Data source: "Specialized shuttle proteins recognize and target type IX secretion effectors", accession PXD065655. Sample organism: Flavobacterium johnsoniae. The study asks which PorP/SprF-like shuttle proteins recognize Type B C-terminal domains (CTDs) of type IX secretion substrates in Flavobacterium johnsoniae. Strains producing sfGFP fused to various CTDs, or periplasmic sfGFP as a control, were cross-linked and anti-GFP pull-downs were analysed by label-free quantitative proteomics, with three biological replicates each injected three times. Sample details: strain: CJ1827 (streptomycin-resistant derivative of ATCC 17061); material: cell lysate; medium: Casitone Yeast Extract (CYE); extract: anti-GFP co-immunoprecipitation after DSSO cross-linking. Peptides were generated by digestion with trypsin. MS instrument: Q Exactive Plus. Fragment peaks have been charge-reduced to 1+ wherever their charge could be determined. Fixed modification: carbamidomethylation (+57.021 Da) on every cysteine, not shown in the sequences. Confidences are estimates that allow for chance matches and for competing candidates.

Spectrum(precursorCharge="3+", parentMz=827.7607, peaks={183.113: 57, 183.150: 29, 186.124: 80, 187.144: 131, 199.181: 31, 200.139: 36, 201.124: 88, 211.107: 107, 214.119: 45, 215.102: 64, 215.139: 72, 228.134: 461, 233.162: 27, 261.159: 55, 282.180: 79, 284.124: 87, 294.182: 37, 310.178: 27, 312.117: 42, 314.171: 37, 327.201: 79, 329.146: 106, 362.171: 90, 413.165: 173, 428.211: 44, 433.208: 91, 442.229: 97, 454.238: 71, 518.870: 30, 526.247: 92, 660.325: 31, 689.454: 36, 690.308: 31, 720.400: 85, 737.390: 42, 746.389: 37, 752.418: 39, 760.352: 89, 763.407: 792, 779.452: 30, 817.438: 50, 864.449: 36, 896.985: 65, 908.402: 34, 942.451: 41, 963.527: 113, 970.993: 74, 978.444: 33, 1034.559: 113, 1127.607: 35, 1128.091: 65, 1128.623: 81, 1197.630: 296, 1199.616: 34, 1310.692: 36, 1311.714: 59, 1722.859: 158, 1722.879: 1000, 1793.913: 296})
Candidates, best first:
1. INVDVFAPGEEIYATVPNNKYK - 0.99
Monoisotopic mass: 2480.2587 Da
Matched intensity: 74%
Backbone bonds with an ion: 12 of 21
Order not shown by the fragments: I1-N2, P8-E11, T15-V16, P17-K20, Y21-K22
Labelled peaks:
TV-H2O internal: 183.113
NV-CO internal: 186.124
a2: 200.139
TV internal: 201.124
b2-NH3: 211.107
NV internal: 214.119
VD internal: 215.102
b2: 228.134
PGE internal: 284.124
y2: 310.178
VDV internal: 314.171
b3: 327.201
NVD internal: 329.146
DVF internal: 362.171
PGEE internal: 413.165
NVDV internal: 428.211
DVFA internal: 433.208
b4: 442.229
PNNK internal: 454.238
PGEEI internal: 526.247
y6-NH3: 746.389
y6: 763.407
y8: 963.527
y17(2+): 970.993
y9: 1034.559
y10: 1197.630
y11: 1310.692
y15: 1722.879
y16: 1793.913